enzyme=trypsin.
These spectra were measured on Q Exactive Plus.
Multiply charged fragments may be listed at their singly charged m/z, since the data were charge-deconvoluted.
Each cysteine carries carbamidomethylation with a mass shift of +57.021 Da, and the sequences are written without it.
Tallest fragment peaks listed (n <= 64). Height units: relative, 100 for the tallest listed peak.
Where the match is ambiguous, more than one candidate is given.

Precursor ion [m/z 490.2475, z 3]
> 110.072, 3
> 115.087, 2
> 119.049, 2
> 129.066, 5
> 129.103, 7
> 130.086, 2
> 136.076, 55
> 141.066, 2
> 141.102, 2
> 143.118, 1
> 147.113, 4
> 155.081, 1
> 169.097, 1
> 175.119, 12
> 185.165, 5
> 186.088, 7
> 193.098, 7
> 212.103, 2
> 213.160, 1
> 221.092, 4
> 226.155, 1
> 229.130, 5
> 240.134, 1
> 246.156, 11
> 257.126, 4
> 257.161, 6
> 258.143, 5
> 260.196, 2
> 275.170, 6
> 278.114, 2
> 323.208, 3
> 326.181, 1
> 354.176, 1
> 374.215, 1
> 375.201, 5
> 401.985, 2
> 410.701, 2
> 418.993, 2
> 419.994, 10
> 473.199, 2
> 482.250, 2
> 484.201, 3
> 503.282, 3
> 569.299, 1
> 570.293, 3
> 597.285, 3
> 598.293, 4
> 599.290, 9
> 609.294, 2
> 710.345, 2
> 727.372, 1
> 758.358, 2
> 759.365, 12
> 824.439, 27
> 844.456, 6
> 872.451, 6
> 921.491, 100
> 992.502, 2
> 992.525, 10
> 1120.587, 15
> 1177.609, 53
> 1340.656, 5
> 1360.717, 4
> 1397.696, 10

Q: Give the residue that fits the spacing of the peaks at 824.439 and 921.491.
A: The interval measures 97.052 and matches proline (P), residue mass 97.053.

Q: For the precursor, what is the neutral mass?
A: A neutral mass of 1467.721 Da follows from (m/z − 1.00728) × 3.

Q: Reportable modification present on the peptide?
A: None.

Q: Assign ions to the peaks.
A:
110.07 → immonium H
129.07 → b2
136.08 → immonium Y
141.10 → int AP-CO
169.10 → int AP
175.12 → y1
186.09 → int GGA
193.10 → int GY-CO
221.09 → int GY
226.16 → int PK
240.13 → int AAP
257.13 → int GGAA
278.11 → int GYG
323.21 → int PPK
599.29 → y5
824.44 → y7
921.49 → y8
992.53 → y9
1120.59 → y11
1177.61 → y12
1397.70 → y14

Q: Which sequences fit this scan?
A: AGYGGAAPPKGETHR
Estimated confidence: very strong

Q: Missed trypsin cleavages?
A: 1, C-terminal to K10.

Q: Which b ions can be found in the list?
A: b2.